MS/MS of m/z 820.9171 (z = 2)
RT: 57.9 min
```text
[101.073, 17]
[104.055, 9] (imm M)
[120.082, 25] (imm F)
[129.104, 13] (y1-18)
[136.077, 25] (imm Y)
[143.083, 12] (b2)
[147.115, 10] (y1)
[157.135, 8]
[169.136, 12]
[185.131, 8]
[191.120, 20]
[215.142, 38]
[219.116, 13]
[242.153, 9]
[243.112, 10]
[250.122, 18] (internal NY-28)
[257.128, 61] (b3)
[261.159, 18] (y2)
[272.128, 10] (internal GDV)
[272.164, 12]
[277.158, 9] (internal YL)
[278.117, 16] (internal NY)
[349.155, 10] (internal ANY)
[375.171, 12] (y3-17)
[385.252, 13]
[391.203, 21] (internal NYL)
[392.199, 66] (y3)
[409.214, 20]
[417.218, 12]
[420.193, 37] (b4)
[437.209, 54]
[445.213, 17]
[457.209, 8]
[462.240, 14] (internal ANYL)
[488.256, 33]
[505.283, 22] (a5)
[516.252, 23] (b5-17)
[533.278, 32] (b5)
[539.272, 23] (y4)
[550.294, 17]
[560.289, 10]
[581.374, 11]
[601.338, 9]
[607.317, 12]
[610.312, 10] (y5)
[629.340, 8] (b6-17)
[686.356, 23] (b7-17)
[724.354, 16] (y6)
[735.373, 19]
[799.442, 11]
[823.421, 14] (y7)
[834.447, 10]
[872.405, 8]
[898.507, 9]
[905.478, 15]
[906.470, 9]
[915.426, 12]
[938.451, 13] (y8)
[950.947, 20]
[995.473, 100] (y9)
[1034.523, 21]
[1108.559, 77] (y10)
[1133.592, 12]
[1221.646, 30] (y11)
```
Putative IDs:
#1 AANYLIGDVNAFMNK - 99%
PTMs: none | Molecular formula: C73H113N19O22S | Calculated monoisotopic mass: 1639.8028 Da | Error: +10.2 ppm | Explained intensity: 60% | Bond coverage: 13 of 14 | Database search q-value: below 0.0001 | Order not shown by the fragments: none
Likely co-fragmented peptide: AFQNVASFDDTMVEAVSDETRK (3+, m/z 820.72): b2 219.116, b5 560.289, y6 735.373, y7 834.447, y8 905.478, y9 1034.523, y10 1133.592

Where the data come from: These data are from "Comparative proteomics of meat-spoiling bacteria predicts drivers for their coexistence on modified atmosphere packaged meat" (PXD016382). The sample: material: bacterial cells; medium: meat simulation medium; time: exponential growth phase. Enzyme: trypsin. Run on Q Exactive HF-X, fragmented with HCD.